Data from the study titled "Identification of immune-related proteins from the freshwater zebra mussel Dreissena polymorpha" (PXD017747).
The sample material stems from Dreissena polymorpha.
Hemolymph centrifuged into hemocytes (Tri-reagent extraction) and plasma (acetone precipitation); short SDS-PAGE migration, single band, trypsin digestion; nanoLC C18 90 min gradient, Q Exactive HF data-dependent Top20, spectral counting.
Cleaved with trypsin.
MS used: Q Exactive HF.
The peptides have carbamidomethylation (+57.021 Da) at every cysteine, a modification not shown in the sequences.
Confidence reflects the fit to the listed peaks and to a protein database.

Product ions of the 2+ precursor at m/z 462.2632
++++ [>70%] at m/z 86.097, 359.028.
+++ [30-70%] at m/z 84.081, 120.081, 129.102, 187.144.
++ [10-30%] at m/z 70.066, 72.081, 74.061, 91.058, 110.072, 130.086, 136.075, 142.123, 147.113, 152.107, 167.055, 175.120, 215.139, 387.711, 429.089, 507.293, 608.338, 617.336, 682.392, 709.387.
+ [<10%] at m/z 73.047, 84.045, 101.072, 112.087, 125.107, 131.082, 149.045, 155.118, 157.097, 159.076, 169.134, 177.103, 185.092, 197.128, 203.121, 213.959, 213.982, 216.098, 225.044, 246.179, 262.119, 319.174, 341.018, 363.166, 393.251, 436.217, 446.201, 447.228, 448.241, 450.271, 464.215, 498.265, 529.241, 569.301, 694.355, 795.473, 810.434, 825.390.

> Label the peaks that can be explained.
- immonium V, 72.081
- immonium T, 74.061
- immonium K-NH3, 84.081
- immonium L/I, 86.097
- immonium F, 120.081
- y1-H2O, 129.102
- y1-NH3, 130.086
- internal TG-CO, 131.082
- y1, 147.113
- internal TG, 159.076
- a2, 187.144
- b2-H2O, 197.128
- b2, 215.139
- internal TGG, 216.098
- y2, 246.179
- internal GGF, 262.119
- internal TGGF, 363.166
- y3, 393.251
- y4, 450.271
- y5, 507.293
- y6, 608.338
- y7, 709.387
- y8, 810.434

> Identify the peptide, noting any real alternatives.
LTTTGGFVK
Certainty: 99%
Also possible: -

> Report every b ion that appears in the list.
b2.

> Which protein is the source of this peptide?
Cellulase (DPMN_050895, A0A9D4HNF6), residues 94 to 102; it is shared, with other genes numbering 1.